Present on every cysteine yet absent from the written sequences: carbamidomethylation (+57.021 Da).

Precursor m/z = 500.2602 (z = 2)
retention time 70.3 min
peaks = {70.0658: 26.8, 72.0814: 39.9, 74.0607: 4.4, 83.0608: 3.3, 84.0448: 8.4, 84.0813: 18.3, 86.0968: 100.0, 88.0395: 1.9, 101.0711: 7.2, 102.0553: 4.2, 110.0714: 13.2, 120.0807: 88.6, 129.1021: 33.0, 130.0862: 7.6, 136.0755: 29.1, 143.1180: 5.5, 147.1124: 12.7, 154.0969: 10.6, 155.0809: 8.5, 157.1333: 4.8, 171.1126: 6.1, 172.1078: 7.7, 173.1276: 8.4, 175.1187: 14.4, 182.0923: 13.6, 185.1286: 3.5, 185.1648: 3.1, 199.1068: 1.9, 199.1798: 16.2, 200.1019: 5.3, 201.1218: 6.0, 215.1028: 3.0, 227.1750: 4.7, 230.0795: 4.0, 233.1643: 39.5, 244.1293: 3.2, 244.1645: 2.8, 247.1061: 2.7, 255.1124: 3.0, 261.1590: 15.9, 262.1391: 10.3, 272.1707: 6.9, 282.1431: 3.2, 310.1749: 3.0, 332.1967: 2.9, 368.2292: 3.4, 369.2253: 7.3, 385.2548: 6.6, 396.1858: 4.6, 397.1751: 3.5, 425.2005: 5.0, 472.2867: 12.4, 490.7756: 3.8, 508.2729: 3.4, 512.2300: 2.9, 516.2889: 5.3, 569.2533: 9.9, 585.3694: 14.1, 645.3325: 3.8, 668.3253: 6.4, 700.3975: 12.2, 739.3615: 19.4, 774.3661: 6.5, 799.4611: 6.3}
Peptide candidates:
  FLAVGSYDK | confident
PTMs: none
Calculated monoisotopic mass: 998.5073 Da
Mass error: -1.4 ppm
Bond coverage: 7 of 8
Order not fixed by the main ion series: F1-L2
Annotated peaks:
mz,ion
72.0814,immonium V
84.0813,immonium K-NH3
86.0968,immonium L/I
88.0395,immonium D
120.0807,immonium F
129.1021,y1-H2O+
130.0862,y1-NH3+
136.0755,immonium Y
143.1180,internal AV-CO
147.1124,y1+
157.1333,internal LA-CO
171.1126,internal AV
185.1286,internal LA
233.1643,a2+
244.1293,y2-H2O+
261.1590,b2+
262.1391,y2+
332.1967,b3+
425.2005,y3+
512.2300,y4+
569.2533,y5+
668.3253,y6+
739.3615,y7+
Further peaks fit a co-eluting peptide: QAVDISPLR, charge 2, m/z 499.78; its peaks: y1+ 175.1187, b2+ 200.1019, y3+ 385.2548, y4+ 472.2867, y5+ 585.3694, y6+ 700.3975, y7+ 799.4611

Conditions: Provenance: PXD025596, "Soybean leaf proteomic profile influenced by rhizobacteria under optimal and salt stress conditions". The sample analysed here came from Glycine max. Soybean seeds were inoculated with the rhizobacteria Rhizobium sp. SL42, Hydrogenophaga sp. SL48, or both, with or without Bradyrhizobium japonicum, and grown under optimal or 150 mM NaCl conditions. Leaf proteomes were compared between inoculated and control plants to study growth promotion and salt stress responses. Experimental condition: material: leaf; setting: growth chamber, vermiculite; time: 28 days after planting. Protease for the digest: trypsin. The measurements were made on Q Exactive HF.